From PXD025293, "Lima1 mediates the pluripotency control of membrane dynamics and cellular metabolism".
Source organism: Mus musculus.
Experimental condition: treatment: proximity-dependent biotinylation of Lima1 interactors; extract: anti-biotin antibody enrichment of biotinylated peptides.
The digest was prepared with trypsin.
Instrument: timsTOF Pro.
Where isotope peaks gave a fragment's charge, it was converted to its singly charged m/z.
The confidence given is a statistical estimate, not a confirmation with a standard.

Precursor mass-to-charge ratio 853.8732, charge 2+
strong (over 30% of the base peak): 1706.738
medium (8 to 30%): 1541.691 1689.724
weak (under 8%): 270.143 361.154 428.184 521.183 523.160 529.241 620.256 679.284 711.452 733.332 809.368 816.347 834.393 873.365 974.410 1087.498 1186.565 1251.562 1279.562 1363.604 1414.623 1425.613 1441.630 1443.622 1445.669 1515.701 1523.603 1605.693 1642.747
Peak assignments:
428.184,y3 +YVM(ox)
679.284,y5 +NH
816.347,y6 +H
873.365,y7 +G
974.410,y8 +T
1087.498,y9 +L
1186.565,y10 +V
1445.669,y12 +VC(cam)
1605.693,y13 +C(cam)
361.154,b3 +TC(cam)V
521.183,b4 +C(cam)
620.256,b5 +V
733.332,b6 +L
834.393,b7 +T
1279.562,b11
1541.691,b13 +YV
809.368,y7-CH4SO
1425.613,b12-NH3
1251.562,a11
1706.738,p
Suggested sequence: TC(cam)VC(cam)VLTGHNHYVM(ox) - very high, 99%
Modifications: carbamidomethylation on C2, carbamidomethylation on C4 and oxidation on M14
Elemental formula: C71H111N21O22S3
Error: -3.3 ppm
Matched intensity: 81%
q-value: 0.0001
Organism: Mus musculus
Neutral mass: 1705.732 Da
Stretches of unproven order: N10-H11, Y12-V13